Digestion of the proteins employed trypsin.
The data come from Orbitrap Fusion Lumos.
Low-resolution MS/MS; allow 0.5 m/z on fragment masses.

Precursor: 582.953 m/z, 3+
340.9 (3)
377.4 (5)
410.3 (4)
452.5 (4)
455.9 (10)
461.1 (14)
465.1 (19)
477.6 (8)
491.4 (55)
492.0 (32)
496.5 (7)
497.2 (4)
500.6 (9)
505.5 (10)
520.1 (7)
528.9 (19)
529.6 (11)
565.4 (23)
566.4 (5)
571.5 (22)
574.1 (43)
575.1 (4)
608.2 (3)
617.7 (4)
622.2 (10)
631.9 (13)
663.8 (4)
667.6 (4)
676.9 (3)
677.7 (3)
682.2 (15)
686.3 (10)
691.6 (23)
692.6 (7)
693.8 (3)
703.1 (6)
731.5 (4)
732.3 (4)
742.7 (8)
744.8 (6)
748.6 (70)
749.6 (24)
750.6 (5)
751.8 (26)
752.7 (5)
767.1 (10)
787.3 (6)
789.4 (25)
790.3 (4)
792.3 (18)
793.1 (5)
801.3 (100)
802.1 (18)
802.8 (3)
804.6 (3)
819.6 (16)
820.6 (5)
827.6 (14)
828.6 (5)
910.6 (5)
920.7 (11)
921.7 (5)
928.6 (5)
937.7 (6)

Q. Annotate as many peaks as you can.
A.
377.4 → y3
455.9 → b8-H2O^2
461.1 → y8^2
465.1 → b8^2
491.4 → b9-H2O^2
496.5 → b4
500.6 → b9^2
505.5 → y4
528.9 → b10^2
565.4 → b5-H2O
574.1 → y10-H2O^2
622.2 → b11^2
686.3 → b12^2
691.6 → y5
692.6 → y5 M+1
731.5 → y6-NH3
748.6 → y6
749.6 → y6 M+1
751.8 → b13^2
801.3 → b14^2
819.6 → y7
820.6 → y7 M+1
827.6 → b7
828.6 → b7 M+1
910.6 → b8-H2O
920.7 → y8
921.7 → y8 M+1
928.6 → b8

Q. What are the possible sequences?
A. HNMLSPFTAGWQMVK
Reliability: 99%

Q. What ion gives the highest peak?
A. The ion b14^2 gives the peak at m/z 801.3; it corresponds to the first 14 residues (HNMLSPFTAGWQMV), charge 2+.

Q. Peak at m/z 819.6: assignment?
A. For m/z 819.6, the assignment is y7: the last 7 residues (AGWQMVK), charge 1+.

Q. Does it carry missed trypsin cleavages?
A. No, none.